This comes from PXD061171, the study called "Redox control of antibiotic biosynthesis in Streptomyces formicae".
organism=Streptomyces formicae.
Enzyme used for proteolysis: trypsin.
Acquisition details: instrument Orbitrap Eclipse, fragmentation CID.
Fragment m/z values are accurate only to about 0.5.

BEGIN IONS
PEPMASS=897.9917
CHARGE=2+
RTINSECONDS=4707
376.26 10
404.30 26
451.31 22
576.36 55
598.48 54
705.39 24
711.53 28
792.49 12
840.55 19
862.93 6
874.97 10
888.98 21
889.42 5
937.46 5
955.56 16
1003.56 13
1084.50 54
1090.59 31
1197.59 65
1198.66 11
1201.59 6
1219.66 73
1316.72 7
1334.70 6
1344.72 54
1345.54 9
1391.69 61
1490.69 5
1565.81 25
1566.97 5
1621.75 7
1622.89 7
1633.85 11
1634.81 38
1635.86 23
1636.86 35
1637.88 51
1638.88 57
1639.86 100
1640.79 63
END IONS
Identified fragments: 451.31 = y1 +K[TMTpro]; 598.48 = y2 +F; 711.53 = y3 +I; 840.55 = y4 +E; 1003.56 = y5 +Y; 1090.59 = y6 +S; 1219.66 = y7 +E; 1334.70 = y8 +D; 1391.69 = y9 +G; 404.30 = b1 +[TMTpro]-V; 576.36 = b3 +GD; 705.39 = b4 +E; 792.49 = b5 +S; 955.56 = b6 +Y; 1084.50 = b7 +E; 1197.59 = b8 +I; 1344.72 = b9 +F; 1201.59 = y7-H2O; 937.46 = b6-H2O; 376.26 = a1; 888.98 = precursor-H2O++; 1198.66 = b8 isotope; 1345.54 = b9 isotope
Best candidate: [TMTpro]-VGDESYEIFK[TMTpro] - 99%
Molecular formula: C70[13C]14H129N13[15N]4O25; Calculated monoisotopic mass: 1793.9697 Da; Bonds covered: 9 of 9; From protein: Aconitate hydratase (KY5_6133, A0A291QHG3); Protein's organism: Streptomyces formicae